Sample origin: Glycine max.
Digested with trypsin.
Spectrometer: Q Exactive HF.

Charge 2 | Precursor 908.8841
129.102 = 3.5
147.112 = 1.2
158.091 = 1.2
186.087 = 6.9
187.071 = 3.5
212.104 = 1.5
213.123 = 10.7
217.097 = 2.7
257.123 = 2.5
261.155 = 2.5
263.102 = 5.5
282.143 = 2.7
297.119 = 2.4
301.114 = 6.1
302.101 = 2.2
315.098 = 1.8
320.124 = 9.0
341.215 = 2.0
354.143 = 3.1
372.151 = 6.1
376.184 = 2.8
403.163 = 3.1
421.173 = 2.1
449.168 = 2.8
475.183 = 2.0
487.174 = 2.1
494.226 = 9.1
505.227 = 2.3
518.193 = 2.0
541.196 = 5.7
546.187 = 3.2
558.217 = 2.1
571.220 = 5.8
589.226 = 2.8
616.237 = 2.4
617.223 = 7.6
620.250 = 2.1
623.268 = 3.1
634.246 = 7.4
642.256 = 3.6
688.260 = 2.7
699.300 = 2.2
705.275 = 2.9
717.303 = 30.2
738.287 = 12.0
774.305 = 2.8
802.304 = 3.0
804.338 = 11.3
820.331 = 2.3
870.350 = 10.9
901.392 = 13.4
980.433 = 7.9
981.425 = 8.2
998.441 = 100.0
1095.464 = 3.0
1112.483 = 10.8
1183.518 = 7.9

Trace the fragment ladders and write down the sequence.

The neutral mass of the precursor (m/z 908.8841, 2+) is 1815.754 Da.

y series, read from the C-terminus, starting from water plus a proton (19.018):
y1 147.112: +128.094 = K
y2 261.155: +114.043 = N
y3 376.184: +115.029 = D
y4 505.227: +129.043 = E
y5 620.250: +115.023 = D
y6 717.303: +97.053 = P
y7 804.338: +87.035 = S
y8 901.392: +97.054 = P
y9 998.441: +97.049 = P
y10 1112.483: +114.042 = N
y11 1183.518: +71.035 = A
Going from the last y ion to the whole peptide (MH+): 633.24 = an unassigned stretch

b series, N-terminal end first, starting from the mass of a proton (1.007):
b2 263.102: +262.095 = perhaps D + F, or M + M (order unknown)
b3 320.124: +57.022 = G
b4 449.168: +129.044 = E
b6 634.246: +185.078 = perhaps A + N, or G + Q (order unknown)
b7 705.275: +71.029 = A

From these steps alone: <262.095>GE<185.078>ANPPSPDEDNK.

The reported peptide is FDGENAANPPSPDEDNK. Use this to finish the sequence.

FD accounts for the 262.095 gap (calc. 262.095).
NA accounts for the 185.078 gap (calc. 185.080).
The peptide's calculated mass is 1815.755 Da.

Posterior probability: 0.99
Ions assigned:
y(9) 998.441
y(6) 717.303
y(8) 901.392
y(7) 804.338
y(10) 1112.483
PPSPD internal 494.226
b(3) 320.124
y(9)-17 981.425
y(9)-18 980.433
y(11) 1183.518
b(6)-17 617.223
b(6) 634.246
NA internal 186.087
GEN internal 301.114
GENA internal 372.151
b(2) 263.102
y(1)-18 129.102
GE internal 187.071
b(5)-17 546.187
PPSPDE internal 623.268
b(8)-17 802.304
y(10)-17 1095.464
b(7) 705.275
y(3) 376.184
b(4) 449.168
b(7)-17 688.260
PPS internal 282.143
NAA internal 257.123
y(2) 261.155
b(6)-18 616.237
y(4) 505.227
DGE internal 302.101
y(6)-18 699.300
a(4) 421.173
y(5) 620.250
NP internal 212.104
NA-28 internal 158.091
y(1) 147.112